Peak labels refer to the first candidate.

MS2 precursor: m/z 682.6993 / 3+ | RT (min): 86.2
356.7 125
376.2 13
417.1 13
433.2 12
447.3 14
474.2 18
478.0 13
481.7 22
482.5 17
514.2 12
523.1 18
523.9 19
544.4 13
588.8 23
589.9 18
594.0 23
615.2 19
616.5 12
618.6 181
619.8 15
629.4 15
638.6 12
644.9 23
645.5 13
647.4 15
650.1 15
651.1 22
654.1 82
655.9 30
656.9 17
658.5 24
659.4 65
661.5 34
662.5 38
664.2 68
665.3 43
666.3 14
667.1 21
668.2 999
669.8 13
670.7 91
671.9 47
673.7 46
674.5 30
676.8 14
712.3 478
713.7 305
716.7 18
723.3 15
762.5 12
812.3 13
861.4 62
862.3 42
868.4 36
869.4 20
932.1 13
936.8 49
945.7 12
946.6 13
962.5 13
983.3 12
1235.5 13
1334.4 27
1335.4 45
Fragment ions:
- y6 2+, 356.7
- b10 2+, 618.6
- y13-H2O 2+, 662.5
- b11 2+, 668.2
- y6, 712.3
- b6, 861.4
- b6 13C, 862.3
- y8, 868.4
- y8 13C, 869.4
- b11, 1334.4
Proposed sequence: (tmt)-LSQM(ox)GVTTDGVPAQQLR
Probability: 99%
Modifications: a TMT 6/10/11-plex tag on the N-terminus and oxidation on M4
Formula: C83[13C]4H149N24[15N]O29S
Calculated mass: 2045.0778 Da
Precursor error: -0.9 ppm
Bond coverage: 4 of 16
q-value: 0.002
Residues the ladder does not order: L1-V6, T7-D9, P12-R17

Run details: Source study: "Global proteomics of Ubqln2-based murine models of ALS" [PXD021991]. Species listed for the study: Homo sapiens and Mus musculus. Experimental condition: material: hippocampus; tmt channels: Ubqln2 knockout and wild type littermates mixed; method: TMT10-plex SPS-MS3, Orbitrap Fusion; fraction: 3. The protein sample was treated with trypsin for digestion. Fragmentation type: CID. Low-resolution MS/MS; allow 0.5 m/z on fragment masses.